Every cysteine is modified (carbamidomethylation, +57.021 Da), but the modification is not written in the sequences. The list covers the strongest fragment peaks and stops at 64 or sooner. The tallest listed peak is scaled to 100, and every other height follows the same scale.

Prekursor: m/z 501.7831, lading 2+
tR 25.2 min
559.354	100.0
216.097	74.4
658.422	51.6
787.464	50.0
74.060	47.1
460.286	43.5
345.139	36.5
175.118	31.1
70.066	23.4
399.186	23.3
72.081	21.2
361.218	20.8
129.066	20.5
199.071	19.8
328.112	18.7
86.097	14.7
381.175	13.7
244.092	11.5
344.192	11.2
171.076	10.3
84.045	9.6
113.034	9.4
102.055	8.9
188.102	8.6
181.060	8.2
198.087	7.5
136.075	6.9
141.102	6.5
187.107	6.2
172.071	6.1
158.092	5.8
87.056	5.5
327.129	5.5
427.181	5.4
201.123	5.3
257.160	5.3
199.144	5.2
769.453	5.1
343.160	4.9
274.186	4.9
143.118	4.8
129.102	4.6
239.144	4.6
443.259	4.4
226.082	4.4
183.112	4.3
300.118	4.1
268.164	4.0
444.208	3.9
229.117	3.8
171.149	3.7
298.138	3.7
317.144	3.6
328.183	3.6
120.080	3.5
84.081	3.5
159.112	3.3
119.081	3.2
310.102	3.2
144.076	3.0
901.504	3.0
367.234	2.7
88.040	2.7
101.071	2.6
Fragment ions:
72.08 V immonium
74.06 a(1)+
84.05 E-H2O immonium
87.06 N immonium
102.06 E immonium
158.09 y(1)-NH3+
159.11 int VS-CO
171.15 int VV-CO
175.12 y(1)+
187.11 int VS
188.10 a(2)+
198.09 b(2)-H2O+
199.07 b(2)-NH3+
199.14 int VV
201.12 int EV-CO
216.10 b(2)+
226.08 int NE-H2O
229.12 int EV
244.09 int NE
257.16 y(2)-NH3+
274.19 y(2)+
317.14 a(3)+
327.13 b(3)-H2O+
328.11 b(3)-NH3+
328.18 int EVV
343.16 int NEV
344.19 y(3)-NH3+
345.14 b(3)+
361.22 y(3)+
427.18 b(4)-NH3+
443.26 y(4)-NH3+
444.21 b(4)+
460.29 y(4)+
559.35 y(5)+
658.42 y(6)+
769.45 y(7)-H2O+
787.46 y(7)+
901.50 y(8)+
Putative peptide: TNEVVVSVR, probability 99%
Modified residues: none; Share of listed intensity explained: 77%; Protein: Tr-type G domain-containing protein (PTTT1_LOCUS10886, A0A8J9X1A3); Protein positions: 722-730; Organism: Phaeodactylum tricornutum; Neutral mass: 1001.552 Da

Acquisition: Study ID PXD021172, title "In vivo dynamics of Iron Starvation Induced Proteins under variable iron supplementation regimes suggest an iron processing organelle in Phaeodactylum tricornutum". The sample was sourced from Phaeodactylum tricornutum. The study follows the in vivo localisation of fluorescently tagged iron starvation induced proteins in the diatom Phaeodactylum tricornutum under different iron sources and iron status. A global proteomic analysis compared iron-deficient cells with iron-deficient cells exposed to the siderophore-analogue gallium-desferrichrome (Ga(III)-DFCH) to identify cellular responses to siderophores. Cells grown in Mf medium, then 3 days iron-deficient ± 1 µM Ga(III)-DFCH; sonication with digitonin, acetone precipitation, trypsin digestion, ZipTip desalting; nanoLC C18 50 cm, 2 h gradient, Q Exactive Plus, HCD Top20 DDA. Digestion was done with trypsin. Data were collected on Q Exactive Plus.